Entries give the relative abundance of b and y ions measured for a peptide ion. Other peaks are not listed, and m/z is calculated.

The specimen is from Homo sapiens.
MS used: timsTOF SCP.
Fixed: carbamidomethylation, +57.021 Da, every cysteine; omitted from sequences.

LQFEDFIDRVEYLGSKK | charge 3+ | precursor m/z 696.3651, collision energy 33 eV
242.150 , 102 [b2]
275.208 , 386 [y2]
389.218 , 418 [b3]
419.261 , 302 [y4]
518.261 , 293 [b4]
532.345 , 395 [y5]
540.314 , 520 [y9++]
582.788 , 353 [b9++]
597.828 , 553 [y10++]
633.288 , 376 [b5]
654.370 , 488 [y11++]
695.409 , 293 [y6]
727.904 , 479 [y12++]
785.417 , 534 [y13++]
849.938 , 646 [y14++]
893.440 , 543 [b7]
906.944 , 488 [b15++]
923.473 , 999 [y15++]
987.502 , 428 [y16++]

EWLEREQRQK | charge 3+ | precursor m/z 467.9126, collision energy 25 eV
316.129 , 610 [b2]
422.741 , 650 [y6++]
431.272 , 804 [y3]
487.262 , 999 [y7++]
543.804 , 623 [y8++]
628.313 , 623 [b9++]
636.844 , 798 [y9++]

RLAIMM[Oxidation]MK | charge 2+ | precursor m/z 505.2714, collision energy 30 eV
278.153 , 395 [y2]
341.230 , 790 [b3]
425.189 , 760 [y3]
454.314 , 768 [b4]
556.229 , 522 [y4]
585.354 , 850 [b5]
732.390 , 716 [b6]
740.350 , 999 [y6]
863.430 , 745 [b7]

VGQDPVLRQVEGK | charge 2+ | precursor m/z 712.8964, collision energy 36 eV
400.183 , 69 [b4]
560.304 , 603 [y5]
596.304 , 999 [b6]
709.388 , 368 [b7]
716.405 , 541 [y6]
1025.610 , 368 [y9]

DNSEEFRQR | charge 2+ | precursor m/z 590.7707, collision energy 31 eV
303.178 , 999 [y2]
317.109 , 631 [b3]
446.152 , 639 [b4]
575.194 , 639 [b5]
606.347 , 296 [y4]
735.390 , 424 [y5]
864.432 , 400 [y6]
878.364 , 328 [b7]
1006.422 , 480 [b8]

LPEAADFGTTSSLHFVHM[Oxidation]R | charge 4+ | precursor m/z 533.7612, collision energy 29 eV
411.224 , 571 [b4]
421.708 , 557 [y6++]
459.213 , 585 [y3]
597.288 , 642 [b6]
615.806 , 999 [y10++]
666.330 , 392 [y11++]
744.356 , 228 [b7]
837.412 , 542 [b16++]
842.409 , 528 [y6]

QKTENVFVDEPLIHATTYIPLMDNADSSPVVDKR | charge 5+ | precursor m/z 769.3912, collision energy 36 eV
303.214 , 470 [y2]
350.685 , 442 [b6++]
358.208 , 448 [b3]
418.241 , 322 [y3]
424.219 , 720 [b7++]
487.251 , 202 [b4]
517.309 , 360 [y4]
595.788 , 622 [b10++]
601.294 , 480 [b5]
651.818 , 584 [y12++]
700.362 , 289 [b6]
713.430 , 573 [y6]
717.338 , 420 [y13++]
757.398 , 530 [b13++]
800.462 , 153 [y7]
822.406 , 999 [y15++]
861.446 , 420 [b15++]
878.949 , 344 [y16++]
887.495 , 404 [y8]
911.970 , 699 [b16++]
962.494 , 295 [b17++]
1002.521 , 382 [y9]
1061.526 , 530 [b9]
1061.528 , 295 [y19++]
1073.559 , 775 [y10]
1187.601 , 448 [y11]